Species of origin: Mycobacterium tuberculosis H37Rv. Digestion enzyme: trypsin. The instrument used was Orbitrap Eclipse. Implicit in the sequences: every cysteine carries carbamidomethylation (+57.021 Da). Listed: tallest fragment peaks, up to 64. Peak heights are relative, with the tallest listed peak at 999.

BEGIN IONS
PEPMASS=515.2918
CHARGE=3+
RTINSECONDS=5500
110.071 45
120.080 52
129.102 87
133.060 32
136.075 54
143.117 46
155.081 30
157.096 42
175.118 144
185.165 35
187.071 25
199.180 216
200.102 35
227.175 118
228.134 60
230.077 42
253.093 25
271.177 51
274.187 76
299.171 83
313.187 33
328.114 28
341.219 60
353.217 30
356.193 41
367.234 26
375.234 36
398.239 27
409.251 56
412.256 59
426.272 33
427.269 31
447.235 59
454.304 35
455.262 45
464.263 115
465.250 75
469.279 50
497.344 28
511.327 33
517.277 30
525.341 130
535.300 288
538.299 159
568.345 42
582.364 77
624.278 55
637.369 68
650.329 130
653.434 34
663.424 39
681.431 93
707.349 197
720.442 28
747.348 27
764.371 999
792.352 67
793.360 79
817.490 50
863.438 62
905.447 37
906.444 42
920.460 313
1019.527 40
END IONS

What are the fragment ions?
y1 +R	175.118
y2 +V	274.187
y3 +W(kyn)	464.263
y4 +A	535.300
y5 +D	650.329
y6 +G	707.349
y7 +G	764.371
y8 +V	863.438
y9 +G	920.460
y10 +V	1019.527
b2 +LL	227.175
b5 +VGA	454.304
b6 +A	525.341
b8 +VG	681.431
y3-NH3	447.235
y7-NH3	747.348
b8-H2O	663.424
a2	199.180
a6	497.344
a8	653.434
int(VG-CO)	129.102
int(VG)	157.096
int(DA)	187.071
int(GAA)	200.102
int(VGA)	228.134
int(GGD)	230.077
int(VGAA)	299.171
int(VGVG)	313.187
int(LVGA)	341.219

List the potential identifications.
LLVGAAVGVGGDAW(kyn)VR
How sure: 0.90
Lower-ranked matches: none